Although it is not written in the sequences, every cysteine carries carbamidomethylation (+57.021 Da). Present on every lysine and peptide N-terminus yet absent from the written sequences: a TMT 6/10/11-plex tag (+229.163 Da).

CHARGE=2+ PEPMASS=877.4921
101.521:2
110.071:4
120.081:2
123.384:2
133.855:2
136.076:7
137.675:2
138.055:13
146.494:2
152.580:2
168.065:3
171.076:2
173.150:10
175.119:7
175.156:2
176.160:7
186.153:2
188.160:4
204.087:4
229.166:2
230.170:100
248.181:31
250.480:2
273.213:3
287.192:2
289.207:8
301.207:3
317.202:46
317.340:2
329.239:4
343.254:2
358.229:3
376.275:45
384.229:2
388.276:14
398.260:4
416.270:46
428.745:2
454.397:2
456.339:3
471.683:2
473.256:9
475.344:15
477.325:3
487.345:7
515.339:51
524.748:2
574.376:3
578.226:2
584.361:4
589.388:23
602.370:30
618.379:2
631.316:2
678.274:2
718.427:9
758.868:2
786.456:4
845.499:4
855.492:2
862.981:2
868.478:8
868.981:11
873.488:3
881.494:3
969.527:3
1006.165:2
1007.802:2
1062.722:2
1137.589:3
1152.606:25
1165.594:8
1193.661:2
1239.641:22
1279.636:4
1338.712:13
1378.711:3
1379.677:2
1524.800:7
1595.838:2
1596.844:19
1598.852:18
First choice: SVVSPSSYENVK
Conf.: 0.99
Modified residues: only the fixed ones
Molecular formula: C72[13C]8H130N16[15N]2O25
Theoretical neutral mass: 1752.9664 Da
Mass error: +1.9 ppm
Backbone bonds with an ion: 10 of 11
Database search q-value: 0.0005
Source protein: Cell division control protein 42 homolog (cdc42l, A0A669E8T3)
Species: Oreochromis niloticus
Observed mass: 1752.970 Da
Termini: one end was not made by the enzyme
Assignments: 230.170 tag ion | 515.339 b3 | 416.270 b2 | 317.202 b1 | 376.275 y1 | 602.370 b4 | 1152.606 y8 | 589.388 y3 | 1239.641 y9 | 475.344 y2 | 388.276 a2 | 1338.712 y10 | 868.981 p-NH3++ | 718.427 y4 | 1165.594 b9 | 868.478 p-H2O++ | 289.207 a1 | 136.076 imm. Y | 487.345 a3 | 786.456 b6 | 398.260 b2-H2O | 1279.636 b10 | 584.361 b4-H2O | 574.376 a4 | 873.488 b7 | 881.494 y5 | 1378.711 b11 | 678.274 int PSSYEN

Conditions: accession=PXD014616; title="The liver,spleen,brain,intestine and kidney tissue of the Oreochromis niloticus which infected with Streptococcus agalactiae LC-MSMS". The biological source of the sample is Oreochromis niloticus niloticus. Conditions of this sample: fraction: 10. Protease: trypsin. Fragmentation was carried out by HCD, with Q Exactive as the instrument.